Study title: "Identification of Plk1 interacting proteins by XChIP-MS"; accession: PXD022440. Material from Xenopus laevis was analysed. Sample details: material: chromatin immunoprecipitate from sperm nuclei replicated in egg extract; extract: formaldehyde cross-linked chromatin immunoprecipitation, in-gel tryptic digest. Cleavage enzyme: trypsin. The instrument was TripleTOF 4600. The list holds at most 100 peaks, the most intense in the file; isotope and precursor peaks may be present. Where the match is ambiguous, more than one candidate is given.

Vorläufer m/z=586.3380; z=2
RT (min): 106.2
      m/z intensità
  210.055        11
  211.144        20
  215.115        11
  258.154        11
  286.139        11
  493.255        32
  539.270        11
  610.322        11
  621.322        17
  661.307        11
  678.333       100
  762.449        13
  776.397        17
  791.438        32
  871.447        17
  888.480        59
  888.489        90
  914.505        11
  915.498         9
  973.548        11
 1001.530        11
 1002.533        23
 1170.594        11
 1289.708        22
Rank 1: LGLPIGQGGFGR, 90%
Modified residues: none; Calculated mass: 1170.6509 Da; Precursor error: +9.0 ppm; Bonds covered: 4 of 11; Order not fixed by the main ion series: L1-L3, P4-I5, G8-R12
Marked peaks: 493.26 (y5), 621.32 (y6), 678.33 (y7), 888.48 (y9), 215.12 (y2-17), 661.31 (y7-17), 871.45 (y9-17), 211.14 (internal-LP)